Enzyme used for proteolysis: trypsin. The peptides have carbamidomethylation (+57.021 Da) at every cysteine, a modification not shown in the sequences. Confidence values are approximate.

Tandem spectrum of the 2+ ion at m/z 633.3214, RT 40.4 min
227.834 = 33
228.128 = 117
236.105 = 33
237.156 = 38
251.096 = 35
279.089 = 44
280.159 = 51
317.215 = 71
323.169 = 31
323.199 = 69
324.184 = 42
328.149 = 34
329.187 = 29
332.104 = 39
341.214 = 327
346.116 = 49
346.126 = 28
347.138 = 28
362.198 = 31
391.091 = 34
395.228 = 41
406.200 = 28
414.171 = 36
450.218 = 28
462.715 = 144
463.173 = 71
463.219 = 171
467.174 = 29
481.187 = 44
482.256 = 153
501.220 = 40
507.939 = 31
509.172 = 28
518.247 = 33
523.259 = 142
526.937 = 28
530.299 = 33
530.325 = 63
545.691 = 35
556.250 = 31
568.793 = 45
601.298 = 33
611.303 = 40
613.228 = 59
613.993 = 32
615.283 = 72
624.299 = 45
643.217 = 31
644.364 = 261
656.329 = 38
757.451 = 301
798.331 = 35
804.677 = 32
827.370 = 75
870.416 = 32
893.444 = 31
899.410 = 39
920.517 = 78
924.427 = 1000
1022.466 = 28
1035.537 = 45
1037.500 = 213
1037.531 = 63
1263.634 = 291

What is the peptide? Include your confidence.
- ETDYLNNVIGK	99%

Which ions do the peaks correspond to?
ion	m/z
y3	317.215
b3	346.126
y5	530.325
y10^2	568.793
p-H2O^2	624.299
y6	644.364
y7	757.451
y8	920.517
y9	1035.537

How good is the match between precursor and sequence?
The computed m/z is 633.3222; the error is therefore -1.3 ppm.

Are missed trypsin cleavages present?
There are none.

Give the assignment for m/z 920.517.
The annotation at m/z 920.517 is y8, which stands for the last 8 residues (YLNNVIGK), charge 1+.

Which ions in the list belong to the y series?
y3, y5, y6, y7, y8, y9 and y10.